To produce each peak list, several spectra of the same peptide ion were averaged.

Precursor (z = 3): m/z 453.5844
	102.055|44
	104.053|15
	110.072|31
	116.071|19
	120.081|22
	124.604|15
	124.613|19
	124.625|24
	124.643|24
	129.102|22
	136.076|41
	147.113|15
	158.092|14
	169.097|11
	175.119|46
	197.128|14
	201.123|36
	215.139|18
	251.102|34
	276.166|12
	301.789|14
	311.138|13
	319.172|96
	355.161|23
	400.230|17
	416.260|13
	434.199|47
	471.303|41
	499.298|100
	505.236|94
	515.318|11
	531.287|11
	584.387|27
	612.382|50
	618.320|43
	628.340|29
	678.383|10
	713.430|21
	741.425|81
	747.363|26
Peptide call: RVSGVIEIADGSR
Posterior probability: 0.99
Order not shown by the fragments: R1-G4, G11-S12
Peak assignments:
immonium E 102.055
b2-NH3²⁺ 120.081
y1-NH3 158.092
y1 175.119
y3 319.172
b4 400.230
y4 434.199
a5 471.303
b5 499.298
y5 505.236
a6 584.387
b6 612.382
y6 618.320
a7 713.430
b7 741.425
y7 747.363

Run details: Sample species: Escherichia coli. Fragmented by HCD.